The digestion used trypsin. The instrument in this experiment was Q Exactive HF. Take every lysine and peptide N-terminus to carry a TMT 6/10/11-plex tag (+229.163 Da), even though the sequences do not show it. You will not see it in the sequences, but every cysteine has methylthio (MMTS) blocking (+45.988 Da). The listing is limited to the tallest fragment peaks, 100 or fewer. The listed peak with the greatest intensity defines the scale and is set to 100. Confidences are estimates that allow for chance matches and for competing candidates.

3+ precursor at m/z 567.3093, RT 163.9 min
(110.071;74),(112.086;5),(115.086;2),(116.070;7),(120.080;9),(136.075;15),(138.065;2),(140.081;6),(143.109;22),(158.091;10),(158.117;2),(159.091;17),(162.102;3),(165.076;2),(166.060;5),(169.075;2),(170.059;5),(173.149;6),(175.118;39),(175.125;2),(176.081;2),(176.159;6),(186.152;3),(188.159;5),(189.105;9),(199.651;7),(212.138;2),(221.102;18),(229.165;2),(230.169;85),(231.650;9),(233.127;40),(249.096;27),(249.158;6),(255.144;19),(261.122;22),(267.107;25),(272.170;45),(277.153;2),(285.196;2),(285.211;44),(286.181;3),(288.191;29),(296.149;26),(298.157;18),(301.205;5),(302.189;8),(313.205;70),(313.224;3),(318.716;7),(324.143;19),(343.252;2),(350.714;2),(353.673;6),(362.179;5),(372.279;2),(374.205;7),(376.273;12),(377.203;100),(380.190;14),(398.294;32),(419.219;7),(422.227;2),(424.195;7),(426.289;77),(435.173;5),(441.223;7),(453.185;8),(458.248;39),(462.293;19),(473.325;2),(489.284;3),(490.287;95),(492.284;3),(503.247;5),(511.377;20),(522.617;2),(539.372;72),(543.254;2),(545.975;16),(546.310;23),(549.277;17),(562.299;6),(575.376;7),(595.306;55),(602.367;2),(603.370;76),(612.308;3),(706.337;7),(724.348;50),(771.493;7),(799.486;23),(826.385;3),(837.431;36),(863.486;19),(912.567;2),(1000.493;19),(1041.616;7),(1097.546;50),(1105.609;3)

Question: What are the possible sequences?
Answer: M[Oxidation]LIPYIEHWPR - very strong

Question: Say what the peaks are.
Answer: b1 377.20; b2 490.29; intact tag 230.17; b2-CH4SO 426.29; b3 603.37; imm H 110.07; b3-CH4SO 539.37; y4 595.31; y5 724.35; y8 1097.55; y2 272.17; PY-CO internal 233.13; y1 175.12; y3 458.25; y6 837.43; EH-H2O internal 249.10; HW-CO internal 296.15; EH internal 267.11; prec-CH4SO+++ isotope 546.31; b5-CH4SO 799.49; PY internal 261.12; y2-NH3 255.14; HW internal 324.14; y7 1000.49; b5 863.49; a2 462.29; y4++ 298.16; y8++ 549.28; imm W 159.09; prec-CH4SO+++ 545.98; imm Y 136.08; IEH internal 380.19; y1-NH3 158.09; EHW internal 453.19; b7-CH4SO 1041.62; y3-NH3 441.22; y5-H2O 706.34; IPY internal 374.21; a3 575.38; y6++ 419.22; YI-CO internal 249.16; y5-H2O++ 353.67; imm R-NH3 112.09; EHW-H2O internal 435.17; IEH-H2O internal 362.18; PYIE internal 503.25; b7 1105.61; PYIEHW internal 826.39; YI internal 277.15; b6-CH4SO 912.57; YIEH internal 543.25

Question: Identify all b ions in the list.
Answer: b1, b2, b3, b5 and b7.